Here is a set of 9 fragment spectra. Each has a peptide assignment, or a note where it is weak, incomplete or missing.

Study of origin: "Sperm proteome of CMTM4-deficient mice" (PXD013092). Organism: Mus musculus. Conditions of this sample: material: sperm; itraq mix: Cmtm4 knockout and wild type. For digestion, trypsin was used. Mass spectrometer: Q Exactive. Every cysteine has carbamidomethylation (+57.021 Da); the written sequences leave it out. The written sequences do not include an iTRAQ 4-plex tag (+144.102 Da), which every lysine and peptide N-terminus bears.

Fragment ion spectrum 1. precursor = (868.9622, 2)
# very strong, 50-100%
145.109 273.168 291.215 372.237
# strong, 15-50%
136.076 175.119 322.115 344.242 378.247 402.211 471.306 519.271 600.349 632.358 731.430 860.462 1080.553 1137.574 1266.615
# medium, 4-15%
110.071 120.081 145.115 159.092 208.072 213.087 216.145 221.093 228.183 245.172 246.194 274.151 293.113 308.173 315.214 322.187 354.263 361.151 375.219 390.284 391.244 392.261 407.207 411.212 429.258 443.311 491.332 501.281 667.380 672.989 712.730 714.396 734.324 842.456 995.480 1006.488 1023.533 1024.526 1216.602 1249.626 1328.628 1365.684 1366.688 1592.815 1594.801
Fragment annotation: 136.076 Imm-Y; 145.109 whole tag; 221.093 int(GY); 245.172 a1; 273.168 b1; 291.215 y1; 293.113 int(YE); 344.242 a2; 372.237 b2; 443.311 a3; 471.306 b3; 519.271 y3; 600.349 b4; 632.358 y4; 714.396 b6; 731.430 y5; 842.456 y6-H2O; 860.462 y6; 1006.488 b8; 1023.533 y7; 1080.553 y8; 1137.574 y9; 1266.615 y10; 1365.684 y11; 1366.688 y11 iso1
Top hit: QVVEGGYEVLN[Ammonia-loss]MK (likely, 70%)

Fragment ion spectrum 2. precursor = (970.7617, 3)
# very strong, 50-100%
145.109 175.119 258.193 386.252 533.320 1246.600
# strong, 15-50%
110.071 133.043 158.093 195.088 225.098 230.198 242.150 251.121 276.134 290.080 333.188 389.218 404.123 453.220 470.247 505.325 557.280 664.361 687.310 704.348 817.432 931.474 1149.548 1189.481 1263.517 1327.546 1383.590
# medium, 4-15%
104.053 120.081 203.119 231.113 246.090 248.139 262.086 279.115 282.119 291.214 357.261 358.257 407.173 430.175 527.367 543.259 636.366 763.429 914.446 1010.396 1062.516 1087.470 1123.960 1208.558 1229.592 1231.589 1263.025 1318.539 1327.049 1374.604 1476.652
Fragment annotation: 104.053 Imm-M; 110.071 Imm-H; 120.081 Imm-F; 133.043 Imm-C(cam); 145.109 whole tag; 158.093 y1-NH3; 175.119 y1; 195.088 int(HG); 225.098 int(SH); 230.198 a1; 246.090 int(NM); 248.139 int(QF-CO); 251.121 int(FM-CO); 258.193 b1; 276.134 int(QF); 279.115 int(FM); 282.119 int(SHG); 333.188 y3; 358.257 a2; 386.252 b2; 407.173 int(QFM); 430.175 int(PSMN); 453.220 y4-NH3; 470.247 y4; 505.325 a3; 533.320 b3; 543.259 int(PSMNL); 557.280 y5; 636.366 a4; 664.361 b4; 704.348 y6; 763.429 b5; 817.432 y7; 914.446 y8-NH3; 931.474 y8; 1010.396 y17++; 1062.516 y9; 1123.960 y19++; 1149.548 y10; 1189.481 y20++; 1246.600 y11; 1263.025 y21++; 1263.517 y21++ iso1; 1318.539 y22-NH3++; 1327.049 y22++; 1327.546 y22++ iso1
Top hit: LQFMVQGCENMCPSMNLFSHGTR with a sodium ion in place of a proton (+21.982 Da); the site is not settled (very likely, 90%)

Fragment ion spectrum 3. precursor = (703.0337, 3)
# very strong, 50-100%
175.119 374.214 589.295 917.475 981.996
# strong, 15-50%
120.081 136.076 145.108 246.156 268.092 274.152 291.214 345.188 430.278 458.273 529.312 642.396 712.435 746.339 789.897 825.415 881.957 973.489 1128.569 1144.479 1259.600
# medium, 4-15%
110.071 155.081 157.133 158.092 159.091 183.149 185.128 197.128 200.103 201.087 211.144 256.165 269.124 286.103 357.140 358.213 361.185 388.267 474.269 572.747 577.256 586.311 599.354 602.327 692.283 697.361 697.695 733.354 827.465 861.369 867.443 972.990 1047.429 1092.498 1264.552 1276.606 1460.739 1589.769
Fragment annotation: 145.108 whole tag; 157.133 int(AI-CO); 158.092 y1-NH3; 175.119 y1; 185.128 int(AI); 200.103 int(AQ); 246.156 a1; 256.165 int(AIA); 274.152 b1; 345.188 b2; 374.214 y3; 430.278 a3; 458.273 b3; 529.312 b4; 602.327 y5; 642.396 b5; 697.361 parent-NH3+++; 697.695 parent-NH3+++ iso1; 733.354 y13++; 789.897 y14++; 825.415 y15++; 881.957 y16++; 917.475 y17++; 1264.552 y11-NH3
Top hit: EAIALAIAQTNNELDAQR, carrying a sodium ion in place of a proton (+21.982 Da) at an undetermined site (toss-up, 40%)

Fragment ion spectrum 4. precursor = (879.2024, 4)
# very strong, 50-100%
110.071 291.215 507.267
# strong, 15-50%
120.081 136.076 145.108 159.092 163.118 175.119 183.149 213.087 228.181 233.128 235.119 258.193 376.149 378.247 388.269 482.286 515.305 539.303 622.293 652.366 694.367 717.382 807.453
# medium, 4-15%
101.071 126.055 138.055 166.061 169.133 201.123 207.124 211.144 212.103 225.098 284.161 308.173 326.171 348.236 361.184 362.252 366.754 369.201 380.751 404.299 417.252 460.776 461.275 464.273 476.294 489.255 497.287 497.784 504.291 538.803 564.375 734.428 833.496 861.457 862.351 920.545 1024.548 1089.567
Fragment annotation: 101.071 Imm-Q; 110.071 Imm-H; 136.076 Imm-Y; 145.108 whole tag; 291.215 y1; 326.171 int(LPD); 369.201 b2; 376.149 int(PYD); 378.247 y2; 464.273 b3-H2O; 482.286 b3; 515.305 y3; 652.366 y4; 694.367 b5; 717.382 y11-NH3++; 807.453 b6; 1024.548 y7
Top hit: HSLPDLPYDYGALEPHINAQIMQLHHSK isolated at M+1 (toss-up, 50%) / HSLPDLPYDYGALEPHIN[Deamidated]AQIMQLHHSK (long shot, 25%) / HSLPDLPYDYGALEPHINAQ[Deamidated]IMQLHHSK (long shot, 10%)
The 1 Da shift has two readings: isotope or deamidation.

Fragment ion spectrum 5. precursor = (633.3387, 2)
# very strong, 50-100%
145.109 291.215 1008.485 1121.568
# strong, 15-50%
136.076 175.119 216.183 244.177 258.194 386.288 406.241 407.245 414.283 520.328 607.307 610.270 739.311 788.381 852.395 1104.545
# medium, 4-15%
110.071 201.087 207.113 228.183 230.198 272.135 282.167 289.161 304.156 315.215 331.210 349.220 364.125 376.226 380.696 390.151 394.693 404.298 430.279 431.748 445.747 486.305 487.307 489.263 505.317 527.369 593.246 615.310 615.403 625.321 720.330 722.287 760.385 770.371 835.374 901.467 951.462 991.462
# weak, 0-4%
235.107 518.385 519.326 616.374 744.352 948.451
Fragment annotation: 110.071 Imm-H; 145.109 whole tag; 175.119 y1; 230.198 a1; 258.194 b1; 272.135 y2-NH3; 289.161 y2; 315.215 b2; 364.125 int(ED[Dehydrated]H); 386.288 a3; 414.283 b3; 445.747 b7++; 489.263 b8++; 527.369 b4; 593.246 y5-NH3; 610.270 y5; 722.287 y6-NH3; 739.311 y6; 835.374 y7-NH3; 852.395 y7; 951.462 y8; 991.462 y9-NH3; 1008.485 y9
Top hit: LGVIED[Dehydrated]HSNR (likely, 75%) / LGVIEDHS[Dehydrated]NR (long shot, 10%)
Too few site-determining ions to place the modification firmly.

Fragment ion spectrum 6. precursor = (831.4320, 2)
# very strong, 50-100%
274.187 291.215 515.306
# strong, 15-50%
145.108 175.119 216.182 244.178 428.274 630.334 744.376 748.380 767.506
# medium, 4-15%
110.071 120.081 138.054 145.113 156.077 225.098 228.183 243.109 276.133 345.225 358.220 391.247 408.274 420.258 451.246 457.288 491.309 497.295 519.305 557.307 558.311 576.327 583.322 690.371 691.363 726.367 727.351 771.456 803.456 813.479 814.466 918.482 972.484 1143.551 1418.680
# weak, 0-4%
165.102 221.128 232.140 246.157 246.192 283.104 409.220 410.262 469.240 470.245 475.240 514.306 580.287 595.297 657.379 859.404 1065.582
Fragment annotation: 110.071 Imm-H; 120.081 Imm-F; 145.108 whole tag; 216.182 a1; 225.098 int(SH); 244.178 b1; 274.187 y1-NH3; 276.133 int(FQ); 291.215 y1; 391.247 b2; 410.262 y2-H2O; 428.274 y2; 491.309 a3; 497.295 y3-H2O; 515.306 y3; 519.305 b3; 558.311 b4-H2O; 576.327 b4; 630.334 y4; 690.371 b5; 726.367 y5-H2O; 727.351 y5-NH3; 744.376 y5; 803.456 b6; 859.404 y6; 918.482 b7; 972.484 y7; 1143.551 y9; 1418.680 y11
Top hit: VFQGNLDNN[Deamidated]SHK (near certain, 99%)
Molecular formula: C66[13C]6H112N20[15N]2O23
Precursor error: +4.9 ppm

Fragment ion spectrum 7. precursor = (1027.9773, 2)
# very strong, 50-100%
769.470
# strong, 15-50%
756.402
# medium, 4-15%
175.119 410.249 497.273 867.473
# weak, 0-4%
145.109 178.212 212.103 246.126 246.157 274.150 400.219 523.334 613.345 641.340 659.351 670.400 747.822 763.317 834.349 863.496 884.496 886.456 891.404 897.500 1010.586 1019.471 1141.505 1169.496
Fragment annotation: 145.109 whole tag; 175.119 y1; 246.157 a1; 274.150 b1; 763.317 b6; 834.349 b7; 886.456 y7; 891.404 y16++; 1019.471 parent-NH3++; 1141.505 a10; 1169.496 b10
Top hit: ESCGGQAAIENPNLCLR with a sodium ion in place of a proton (+21.982 Da); the site is not settled (toss-up, 40%)

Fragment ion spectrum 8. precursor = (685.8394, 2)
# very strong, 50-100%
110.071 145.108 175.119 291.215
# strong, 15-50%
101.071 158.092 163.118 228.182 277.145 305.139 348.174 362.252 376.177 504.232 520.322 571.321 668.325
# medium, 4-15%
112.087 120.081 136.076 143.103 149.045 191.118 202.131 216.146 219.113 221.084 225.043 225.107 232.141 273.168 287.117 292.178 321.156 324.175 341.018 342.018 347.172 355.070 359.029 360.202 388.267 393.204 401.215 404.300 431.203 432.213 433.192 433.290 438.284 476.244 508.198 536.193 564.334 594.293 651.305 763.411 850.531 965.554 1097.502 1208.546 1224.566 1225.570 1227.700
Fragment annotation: 120.081 Imm-F; 145.108 whole tag; 291.215 y1; 292.178 b1; 362.252 y2; 431.203 y7-NH3++; 433.290 y3; 520.322 y4; 763.411 y6
Top hit: FSNN[Deamidated]NESAAK (toss-up, 50%) / FSN[Deamidated]NNESAAK (toss-up, 40%)
Too few site-determining ions to place the modification firmly.

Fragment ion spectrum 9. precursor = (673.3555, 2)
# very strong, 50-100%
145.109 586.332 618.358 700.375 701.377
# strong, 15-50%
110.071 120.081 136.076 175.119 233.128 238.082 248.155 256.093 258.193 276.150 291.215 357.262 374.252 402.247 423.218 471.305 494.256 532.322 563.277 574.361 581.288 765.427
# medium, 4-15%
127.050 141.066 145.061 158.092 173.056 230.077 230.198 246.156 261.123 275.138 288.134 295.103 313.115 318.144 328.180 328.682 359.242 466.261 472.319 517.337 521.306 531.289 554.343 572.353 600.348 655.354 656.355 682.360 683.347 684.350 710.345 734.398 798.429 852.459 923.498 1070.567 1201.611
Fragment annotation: 120.081 Imm-F; 145.109 whole tag; 248.155 a1; 276.150 b1; 291.215 y1; 402.247 y2-H2O; 423.218 b2; 466.261 a3; 494.256 b3; 521.306 y3; 563.277 b4-H2O; 581.288 b4; 600.348 y4-H2O; 618.358 y4; 710.345 b5-H2O; 765.427 y5; 852.459 y6; 923.498 y7; 1070.567 y8
Top hit: MFASFPTT[Formyl]K (toss-up, 45%) / MFASFPT[Formyl]TK (toss-up, 45%)
Too few site-determining ions to place the modification firmly.